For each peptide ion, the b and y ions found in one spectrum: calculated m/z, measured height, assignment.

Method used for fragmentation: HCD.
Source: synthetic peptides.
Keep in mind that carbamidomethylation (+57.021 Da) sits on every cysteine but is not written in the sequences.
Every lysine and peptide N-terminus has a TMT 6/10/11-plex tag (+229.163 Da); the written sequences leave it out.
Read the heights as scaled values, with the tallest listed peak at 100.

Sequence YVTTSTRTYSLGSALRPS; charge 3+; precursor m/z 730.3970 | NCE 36
106.050 2 y1
203.103 100 y2
359.204 5 y3
393.234 35 b1
472.288 7 y4
492.302 21 b2
519.793 22 b7 2+
543.325 6 y5
570.317 5 b8 2+
630.357 11 y6
651.848 4 b9 2+
654.357 7 y12 2+
687.378 45 y7
694.397 18 b4
695.364 28 b10 2+
704.881 3 y13 2+
748.397 7 y14 2+
751.906 7 b11 2+
780.417 14 b12 2+
781.429 14 b5
798.921 5 y15 2+
800.462 19 y8
823.933 29 b13 2+
849.444 15 y16 2+
859.452 35 b14 2+
882.477 6 b6
887.495 27 y9
898.979 21 y17 2+
915.994 22 b15 2+
1050.558 15 y10
1151.605 17 y11

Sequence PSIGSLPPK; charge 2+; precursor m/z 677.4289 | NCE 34
376.276 33 y1
414.255 20 b2
473.328 15 y2
527.339 16 b3
570.381 100 y3
584.361 9 b4
671.393 33 b5
683.465 7 y4
770.497 3 y5
784.477 46 b6
827.519 15 y6
881.529 2 b7
940.603 3 y7
1027.635 2 y8

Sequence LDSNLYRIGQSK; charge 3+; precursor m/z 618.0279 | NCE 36
343.254 21 b1
376.276 24 y1
458.281 62 b2
459.290 17 y6 2+
463.308 39 y2
540.822 7 y7 2+
545.313 9 b3
546.306 36 b7 2+
591.366 17 y3
597.364 8 y8 2+
631.359 18 b9 2+
648.388 76 y4
654.385 5 y9 2+
659.356 46 b4
695.388 3 b10 2+
697.901 100 y10 2+
738.904 5 b11 2+
755.415 37 y11 2+
761.472 38 y5
772.440 45 b5
935.504 9 b6

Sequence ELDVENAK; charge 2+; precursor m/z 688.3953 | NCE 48
359.213 76 b1
376.276 22 y1
447.313 14 y2
472.297 17 b2
561.356 10 y3
587.324 100 b3
686.392 11 b4
690.398 5 y4
789.467 4 y5
815.435 10 b5
904.494 1 y6
929.478 4 b6

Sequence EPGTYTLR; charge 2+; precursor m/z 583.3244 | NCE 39
175.119 100 y1
288.203 11 y2
359.213 81 b1
389.251 7 y3
456.266 3 b2
513.287 20 b3
552.314 5 y4
614.335 45 b4
653.362 4 y5
710.383 8 y6
777.398 17 b5
807.436 71 y7
878.446 7 b6

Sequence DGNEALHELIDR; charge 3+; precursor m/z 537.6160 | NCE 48
175.119 92 y1
290.146 12 y2
345.197 21 b1
391.711 6 y6 2+
402.219 22 b2
403.230 14 y3
483.746 3 b7 2+
516.262 67 b3
548.267 2 b8 2+
645.304 100 b4
716.341 51 b5
782.416 14 y6
829.425 14 b6
895.500 3 y7
966.537 1 y8

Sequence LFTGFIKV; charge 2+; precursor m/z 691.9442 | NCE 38
343.254 100 b1
475.344 52 y2
490.323 53 b2
588.428 31 y3
591.370 25 b3
633.405 51 b7 2+
648.392 25 b4
735.497 11 y4
792.518 40 y5
795.460 47 b5
893.566 45 y6
908.544 35 b6
1040.634 62 y7

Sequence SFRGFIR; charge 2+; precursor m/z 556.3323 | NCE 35
175.119 100 y1
288.203 7 y2
317.202 6 b1
339.200 2 b4 2+
398.235 2 y6 2+
412.734 4 b5 2+
464.271 4 b2
469.276 12 b6 2+
492.293 13 y4
620.372 5 b3
677.393 3 b4
824.462 9 b5
937.546 32 b6

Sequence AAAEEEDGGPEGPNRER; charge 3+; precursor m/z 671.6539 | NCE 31
175.119 7 y1
301.207 3 b1
364.694 32 y6 2+
372.244 2 b2
443.282 3 b3
477.741 3 y8 2+
506.252 2 y9 2+
534.763 100 y10 2+
572.324 6 b4
592.276 11 y11 2+
656.797 10 y12 2+
701.367 9 b5
721.319 6 y13 2+
728.380 2 y6
785.840 2 y14 2+
821.359 2 y15 2+
830.409 6 b6
855.400 2 b15 2+
856.877 5 y16 2+
919.921 15 b16 2+
945.436 38 b7
1002.458 2 b8
1059.479 6 b9
1068.518 2 y10
1285.575 8 b11

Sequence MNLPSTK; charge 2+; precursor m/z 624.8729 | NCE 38
331.208 3 y4 2+
361.211 28 b1
376.276 22 y1
475.254 68 b2
477.323 10 y2
564.355 8 y3
588.338 43 b3
661.408 100 y4
772.422 10 b5
774.492 12 y5
873.470 5 b6
888.535 13 y6